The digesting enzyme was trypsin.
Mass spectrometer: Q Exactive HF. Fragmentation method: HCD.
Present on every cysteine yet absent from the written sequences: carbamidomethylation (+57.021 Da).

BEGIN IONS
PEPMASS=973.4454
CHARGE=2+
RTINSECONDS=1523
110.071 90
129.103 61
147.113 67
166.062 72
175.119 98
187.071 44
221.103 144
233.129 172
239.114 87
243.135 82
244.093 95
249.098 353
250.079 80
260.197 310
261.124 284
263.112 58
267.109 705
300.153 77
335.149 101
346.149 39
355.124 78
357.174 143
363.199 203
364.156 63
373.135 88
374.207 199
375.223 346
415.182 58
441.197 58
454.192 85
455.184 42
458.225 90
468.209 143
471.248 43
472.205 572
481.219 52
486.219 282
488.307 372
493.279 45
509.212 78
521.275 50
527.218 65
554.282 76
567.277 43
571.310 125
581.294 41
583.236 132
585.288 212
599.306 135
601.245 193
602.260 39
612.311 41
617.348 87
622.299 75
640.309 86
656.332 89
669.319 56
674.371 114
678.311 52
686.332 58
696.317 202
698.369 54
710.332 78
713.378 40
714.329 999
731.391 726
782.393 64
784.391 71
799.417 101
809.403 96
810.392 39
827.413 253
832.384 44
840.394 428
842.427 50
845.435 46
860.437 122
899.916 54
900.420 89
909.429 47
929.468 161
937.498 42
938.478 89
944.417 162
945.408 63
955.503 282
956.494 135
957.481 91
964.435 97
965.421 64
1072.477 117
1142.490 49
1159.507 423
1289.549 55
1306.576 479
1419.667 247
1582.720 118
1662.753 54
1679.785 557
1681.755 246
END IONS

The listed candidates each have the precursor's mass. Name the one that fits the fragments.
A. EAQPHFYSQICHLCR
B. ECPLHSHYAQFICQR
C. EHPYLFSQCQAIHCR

C, sequence EHPYLFSQCQAIHCR. Matched ions (b and y): 4 for A, 1 for B and 19 for C.

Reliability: almost certain, 99%
Fragment assignments:
  175.119 y1
  335.149 y2
  472.205 y3
  585.288 y4
  656.332 y5
  784.391 y6
  944.417 y7
  1072.477 y8
  1159.507 y9
  1306.576 y10
  1419.667 y11
  710.332 y11++
  1582.720 y12
  1679.785 y13
  840.394 y13++
  267.109 b2
  364.156 b3
  527.218 b4
  640.309 b5
  455.184 y3-NH3
  1142.490 y9-NH3
  1289.549 y10-NH3
  1662.753 y13-NH3
  899.916 y14-H2O++
  900.420 y14-NH3++
  249.098 b2-H2O
  346.149 b3-H2O
  509.212 b4-H2O
  622.299 b5-H2O
  239.114 a2
  612.311 a5
  964.435 prec-H2O++
  374.207 int PYL
  521.275 int PYLF
  110.071 H immonium